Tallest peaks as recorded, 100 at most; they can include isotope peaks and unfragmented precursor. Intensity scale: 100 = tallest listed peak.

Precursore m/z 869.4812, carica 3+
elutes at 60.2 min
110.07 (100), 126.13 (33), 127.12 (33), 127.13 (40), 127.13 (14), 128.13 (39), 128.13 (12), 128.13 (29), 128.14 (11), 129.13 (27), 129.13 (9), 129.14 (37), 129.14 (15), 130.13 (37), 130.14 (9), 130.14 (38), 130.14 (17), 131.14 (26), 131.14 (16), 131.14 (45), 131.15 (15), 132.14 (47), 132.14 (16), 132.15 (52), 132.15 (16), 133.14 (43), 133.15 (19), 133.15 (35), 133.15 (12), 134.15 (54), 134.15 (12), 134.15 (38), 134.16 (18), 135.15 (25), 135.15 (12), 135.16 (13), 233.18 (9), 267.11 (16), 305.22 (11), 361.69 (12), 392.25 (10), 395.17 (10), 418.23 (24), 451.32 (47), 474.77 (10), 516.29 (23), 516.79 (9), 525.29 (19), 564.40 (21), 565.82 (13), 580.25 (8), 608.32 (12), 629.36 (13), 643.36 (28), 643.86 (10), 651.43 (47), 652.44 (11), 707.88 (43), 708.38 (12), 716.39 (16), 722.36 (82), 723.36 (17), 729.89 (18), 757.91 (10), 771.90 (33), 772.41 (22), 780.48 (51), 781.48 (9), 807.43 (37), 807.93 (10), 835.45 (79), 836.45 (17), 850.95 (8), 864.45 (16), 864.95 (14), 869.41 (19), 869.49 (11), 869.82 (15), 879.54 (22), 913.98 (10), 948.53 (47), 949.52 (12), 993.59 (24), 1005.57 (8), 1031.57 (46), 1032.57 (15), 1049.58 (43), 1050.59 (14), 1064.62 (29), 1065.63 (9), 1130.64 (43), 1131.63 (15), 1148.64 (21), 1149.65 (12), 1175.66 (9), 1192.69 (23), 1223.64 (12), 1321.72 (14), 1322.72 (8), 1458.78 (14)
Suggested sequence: (+304.21)-SSENILTVHEQANVESLK(+304.21)
Estimated confidence: almost certain
Alternatives: -
Molecular formula: C100[13C]14H190N26[15N]4O38; Precursor mass error: +0.4 ppm; Intensity explained: 89%; Bonds covered: 16 of 17; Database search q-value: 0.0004; Source protein: Deoxynucleotidyltransferase terminal-interacting protein 2 (DNTTIP2, Q5QJE6); Species: Homo sapiens; Observed mass: 2605.422 Da
Marked peaks: y1 at 451.32 | y2 at 564.40 | y3 at 651.43 | y4 at 780.48 | y5 at 879.54 | y6 at 993.59 | y7 at 1064.62 | y8 at 1192.69 | y9 at 1321.72 | y10 at 1458.78 | y10++ at 729.89 | b1 at 392.25 | b3 at 608.32 | b4 at 722.36 | b5 at 835.45 | b6 at 948.53 | b7 at 1049.58 | b8 at 1148.64 | b9++ at 643.36 | b10++ at 707.88 | b11++ at 771.90 | b12++ at 807.43 | b13++ at 864.45 | b14++ at 913.98 | y8-NH3 at 1175.66 | b7-H2O at 1031.57 | b8-H2O at 1130.64 | int. HE at 267.11 | int. HEQ at 395.17 | immonium H at 110.07 | whole tag at 305.22 | tag reporter at 126.13 | tag reporter at 127.12 | tag reporter at 127.13 | tag reporter at 127.13 | tag reporter at 128.13 | tag reporter at 128.13 | tag reporter at 128.13 | tag reporter at 128.14 | tag reporter at 129.13 | tag reporter at 129.13 | tag reporter at 129.14 | tag reporter at 129.14 | tag reporter at 130.13 | tag reporter at 130.14 | tag reporter at 130.14 | tag reporter at 130.14 | tag reporter at 131.14 | tag reporter at 131.14 | tag reporter at 131.14 | tag reporter at 131.15 | tag reporter at 132.14 | tag reporter at 132.14 | tag reporter at 132.15 | tag reporter at 132.15 | tag reporter at 133.14 | tag reporter at 133.15 | tag reporter at 133.15 | tag reporter at 133.15 | tag reporter at 134.15 | tag reporter at 134.15 | tag reporter at 134.15 | tag reporter at 134.16 | tag reporter at 135.15 | tag reporter at 135.15 | tag reporter at 135.16 | b9++ M+1 at 643.86 | y3 M+1 at 652.44 | b10++ M+1 at 708.38 | b4 M+1 at 723.36 | b11++ M+1 at 772.41 | y4 M+1 at 781.48 | b12++ M+1 at 807.93 | b5 M+1 at 836.45 | b13++ M+1 at 864.95 | b7-H2O M+1 at 1032.57 | b7 M+1 at 1050.59 | y7 M+1 at 1065.63 | b8-H2O M+1 at 1131.63 | b8 M+1 at 1149.65 | y9 M+1 at 1322.72

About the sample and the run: Sample from Homo sapiens. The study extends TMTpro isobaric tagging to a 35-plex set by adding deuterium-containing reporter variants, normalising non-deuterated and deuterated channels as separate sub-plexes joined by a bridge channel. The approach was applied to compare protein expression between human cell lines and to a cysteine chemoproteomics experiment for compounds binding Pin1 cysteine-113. The proteins underwent trypsin digestion. Which fragmentation method? HCD.